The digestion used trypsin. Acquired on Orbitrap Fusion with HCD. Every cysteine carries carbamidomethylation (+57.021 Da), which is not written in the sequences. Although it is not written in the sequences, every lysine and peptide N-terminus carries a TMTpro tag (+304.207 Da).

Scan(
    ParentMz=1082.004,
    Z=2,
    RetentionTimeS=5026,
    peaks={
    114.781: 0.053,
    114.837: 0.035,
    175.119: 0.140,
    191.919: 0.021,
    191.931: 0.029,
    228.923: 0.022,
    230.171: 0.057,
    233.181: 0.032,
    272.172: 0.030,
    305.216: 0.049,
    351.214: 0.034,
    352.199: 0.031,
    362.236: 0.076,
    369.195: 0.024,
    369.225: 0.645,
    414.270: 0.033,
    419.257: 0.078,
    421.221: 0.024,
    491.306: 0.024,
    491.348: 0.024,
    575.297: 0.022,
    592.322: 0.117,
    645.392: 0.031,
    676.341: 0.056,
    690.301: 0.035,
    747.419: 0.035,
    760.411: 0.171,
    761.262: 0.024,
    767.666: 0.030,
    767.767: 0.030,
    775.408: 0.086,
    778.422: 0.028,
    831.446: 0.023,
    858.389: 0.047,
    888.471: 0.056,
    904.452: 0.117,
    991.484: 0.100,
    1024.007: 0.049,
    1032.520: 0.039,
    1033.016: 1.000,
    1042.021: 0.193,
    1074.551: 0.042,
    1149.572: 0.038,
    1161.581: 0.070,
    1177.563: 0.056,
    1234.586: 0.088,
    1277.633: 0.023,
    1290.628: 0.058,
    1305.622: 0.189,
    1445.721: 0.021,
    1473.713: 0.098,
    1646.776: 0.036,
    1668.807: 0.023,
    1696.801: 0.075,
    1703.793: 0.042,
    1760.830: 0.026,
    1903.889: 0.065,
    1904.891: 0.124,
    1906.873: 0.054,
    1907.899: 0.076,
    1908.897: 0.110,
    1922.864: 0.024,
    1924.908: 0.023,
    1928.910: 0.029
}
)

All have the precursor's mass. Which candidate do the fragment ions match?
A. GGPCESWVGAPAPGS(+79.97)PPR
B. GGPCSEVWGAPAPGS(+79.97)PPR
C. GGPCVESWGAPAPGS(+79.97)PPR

The answer is C.

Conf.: 99%
Peak identities: y(1) = 175.119, y(2) = 272.172, whole tag = 305.216, y(3)-H2O = 351.214, y(3)-NH3 = 352.199, b(1) = 362.236, y(3) = 369.225, b(2) = 419.257, y(6)-H3PO4 = 592.322, b(4) = 676.341, y(6) = 690.301, a(5) = 747.419, y(8)-H3PO4 = 760.411, b(5) = 775.408, y(9)-H3PO4 = 831.446, y(8) = 858.389, y(10)-H3PO4 = 888.471, b(6) = 904.452, b(7) = 991.484, prec-H3PO4^2 = 1033.016, y(11)-H3PO4 = 1074.551, a(8) = 1149.572, y(12)-H3PO4 = 1161.581, b(8) = 1177.563, b(9) = 1234.586, a(10) = 1277.633, y(13)-H3PO4 = 1290.628, b(10) = 1305.622, a(12) = 1445.721, b(12) = 1473.713, y(16)-H3PO4 = 1646.776, b(15)-H3PO4 = 1696.801, y(17)-H3PO4 = 1703.793